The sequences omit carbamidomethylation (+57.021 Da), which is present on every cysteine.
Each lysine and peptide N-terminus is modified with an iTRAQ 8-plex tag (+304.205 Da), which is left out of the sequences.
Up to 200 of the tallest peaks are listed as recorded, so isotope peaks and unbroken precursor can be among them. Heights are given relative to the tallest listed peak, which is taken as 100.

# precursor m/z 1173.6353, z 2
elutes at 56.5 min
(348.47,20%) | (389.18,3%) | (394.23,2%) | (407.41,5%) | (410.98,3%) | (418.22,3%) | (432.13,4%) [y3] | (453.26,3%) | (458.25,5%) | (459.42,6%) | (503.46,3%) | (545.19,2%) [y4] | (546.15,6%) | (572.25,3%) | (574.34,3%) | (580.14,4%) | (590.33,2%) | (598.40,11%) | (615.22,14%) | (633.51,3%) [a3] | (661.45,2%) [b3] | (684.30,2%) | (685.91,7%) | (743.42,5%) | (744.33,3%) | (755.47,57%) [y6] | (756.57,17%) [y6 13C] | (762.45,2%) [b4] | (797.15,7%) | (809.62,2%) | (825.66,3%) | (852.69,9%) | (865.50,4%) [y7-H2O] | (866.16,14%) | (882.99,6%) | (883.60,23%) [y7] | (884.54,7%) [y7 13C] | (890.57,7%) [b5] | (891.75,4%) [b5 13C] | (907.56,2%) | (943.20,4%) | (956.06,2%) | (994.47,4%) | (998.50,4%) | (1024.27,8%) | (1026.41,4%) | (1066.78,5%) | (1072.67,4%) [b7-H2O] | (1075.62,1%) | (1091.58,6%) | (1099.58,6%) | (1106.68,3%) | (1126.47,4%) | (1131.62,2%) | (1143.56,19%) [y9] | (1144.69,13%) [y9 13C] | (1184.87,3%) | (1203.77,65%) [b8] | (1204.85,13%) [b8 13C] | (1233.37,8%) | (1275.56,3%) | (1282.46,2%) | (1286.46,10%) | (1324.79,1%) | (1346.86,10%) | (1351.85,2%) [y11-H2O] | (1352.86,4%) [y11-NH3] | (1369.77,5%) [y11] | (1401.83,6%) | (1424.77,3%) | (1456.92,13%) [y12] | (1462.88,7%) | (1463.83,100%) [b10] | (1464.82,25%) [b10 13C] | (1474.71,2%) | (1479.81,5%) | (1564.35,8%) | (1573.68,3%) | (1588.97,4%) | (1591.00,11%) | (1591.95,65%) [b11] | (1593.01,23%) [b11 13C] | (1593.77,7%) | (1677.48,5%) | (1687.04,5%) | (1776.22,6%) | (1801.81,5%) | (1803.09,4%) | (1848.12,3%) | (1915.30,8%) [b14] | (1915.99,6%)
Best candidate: QDLTQSLIM[+15.9949]IQPILYSY
Assignment confidence: 98%
Modifications: oxidation on M9
Elemental formula: C100[13C]7H172N23[15N]O32S
Calculated mass: 2345.2495 Da
Intensity explained: 60%
Cleavages seen: 9 of 16
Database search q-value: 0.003
Cleavage: one end was not made by the enzyme
Residues the ladder does not order: Q1-L3, M9-I10, P12-I13, Y15-Y17

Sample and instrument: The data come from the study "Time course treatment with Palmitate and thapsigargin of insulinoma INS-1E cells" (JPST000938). Organism of origin: Rattus rattus. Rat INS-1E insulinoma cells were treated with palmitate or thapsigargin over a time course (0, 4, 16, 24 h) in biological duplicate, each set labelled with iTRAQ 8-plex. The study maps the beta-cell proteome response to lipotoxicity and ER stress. Conditions of this sample: material: INS-1E insulinoma cells; strain: INS-1E. Digestion of the proteins employed trypsin. The mass spectrometer used was LTQ Orbitrap Velos, with CID as the fragmentation method. Fragment tolerance: 0.5 m/z.